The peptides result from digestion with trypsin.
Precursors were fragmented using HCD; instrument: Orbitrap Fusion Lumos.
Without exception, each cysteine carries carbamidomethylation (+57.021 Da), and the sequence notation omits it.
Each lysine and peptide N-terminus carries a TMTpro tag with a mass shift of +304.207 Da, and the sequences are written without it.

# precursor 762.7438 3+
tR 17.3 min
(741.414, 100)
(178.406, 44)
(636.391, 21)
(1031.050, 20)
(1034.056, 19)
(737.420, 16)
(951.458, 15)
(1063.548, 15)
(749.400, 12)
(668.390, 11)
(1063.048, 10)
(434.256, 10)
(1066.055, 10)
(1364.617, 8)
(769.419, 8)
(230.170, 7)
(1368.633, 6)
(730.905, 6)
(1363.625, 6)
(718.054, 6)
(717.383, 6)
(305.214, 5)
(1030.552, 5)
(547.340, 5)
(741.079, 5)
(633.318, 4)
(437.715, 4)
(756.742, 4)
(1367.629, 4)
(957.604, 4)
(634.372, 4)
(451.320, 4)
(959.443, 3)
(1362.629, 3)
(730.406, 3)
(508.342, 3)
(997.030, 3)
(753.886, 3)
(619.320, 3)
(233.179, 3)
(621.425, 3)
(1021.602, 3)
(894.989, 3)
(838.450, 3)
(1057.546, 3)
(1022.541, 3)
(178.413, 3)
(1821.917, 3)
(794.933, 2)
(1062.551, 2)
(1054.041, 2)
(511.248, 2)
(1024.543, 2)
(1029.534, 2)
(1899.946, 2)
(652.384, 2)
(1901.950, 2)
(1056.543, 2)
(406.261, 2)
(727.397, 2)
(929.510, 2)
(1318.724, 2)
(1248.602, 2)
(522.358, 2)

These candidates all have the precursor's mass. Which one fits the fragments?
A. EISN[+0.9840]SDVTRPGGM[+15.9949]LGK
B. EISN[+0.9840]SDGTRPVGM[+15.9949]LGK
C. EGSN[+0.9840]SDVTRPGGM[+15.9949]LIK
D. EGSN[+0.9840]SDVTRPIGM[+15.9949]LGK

It's B: EISN[+0.9840]SDGTRPVGM[+15.9949]LGK.

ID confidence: 98%
Peak annotations: cleaved tag at 305.214, a1 at 406.261, b1 at 434.256, y1 at 451.320, y2 at 508.342, b2 at 547.340, y3 at 621.425, b9^2+ at 633.318, b3 at 634.372, y10-CH4SO^2+ at 636.391, y10^2+ at 668.390, y12-CH4SO^2+ at 737.420, prec-CH4SO^3+ at 741.414, b4 at 749.400, prec-H2O^3+ at 756.742, y12^2+ at 769.419, b6 at 951.458, y7-CH4SO at 957.604, y7 at 1021.602, b9-NH3 at 1248.602